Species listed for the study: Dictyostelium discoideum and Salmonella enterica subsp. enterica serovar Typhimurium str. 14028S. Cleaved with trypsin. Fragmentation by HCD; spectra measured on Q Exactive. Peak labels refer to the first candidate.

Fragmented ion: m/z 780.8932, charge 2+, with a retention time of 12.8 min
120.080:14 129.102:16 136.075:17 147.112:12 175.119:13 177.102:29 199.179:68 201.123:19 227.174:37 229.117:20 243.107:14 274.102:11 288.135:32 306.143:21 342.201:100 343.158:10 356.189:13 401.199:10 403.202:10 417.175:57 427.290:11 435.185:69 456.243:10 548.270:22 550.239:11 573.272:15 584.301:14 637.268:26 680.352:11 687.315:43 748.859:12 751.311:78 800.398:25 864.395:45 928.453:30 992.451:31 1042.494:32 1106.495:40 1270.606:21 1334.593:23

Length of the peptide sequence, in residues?
13 amino acid residues.

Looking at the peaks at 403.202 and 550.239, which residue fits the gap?
Observed difference: 147.037. Matching residue: methionine (M) with oxidation. Residue mass: 147.035.

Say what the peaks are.
175.119 = y1, 403.202 = y3, 550.239 = y4, 637.268 = y5, 751.311 = y6, 864.395 = y7, 992.451 = y8, 1106.495 = y9, 1334.593 = y11, 227.174 = b2, 342.201 = b3, 573.272 = y5-64, 687.315 = y6-64, 800.398 = y7-64, 928.453 = y8-64, 1042.494 = y9-64, 1270.606 = y11-64, 680.352 = b6-17, 199.179 = a2, 201.123 = internal LD-28, 229.117 = internal LD, 243.107 = internal NQ, 343.158 = internal DLN, 356.189 = internal LNQ, 456.243 = internal LDLN

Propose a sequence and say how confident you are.
1. ILDLNQINSM[Oxidation]NNR, probability 0.99

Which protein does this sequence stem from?
26S proteasome non-ATPase regulatory subunit 13 (psmD13, Q54NQ0, Dictyostelium discoideum), residues 349 to 361.

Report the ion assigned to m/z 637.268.
m/z 637.268: y5, the last 5 residues (SMNNR), charge 1+.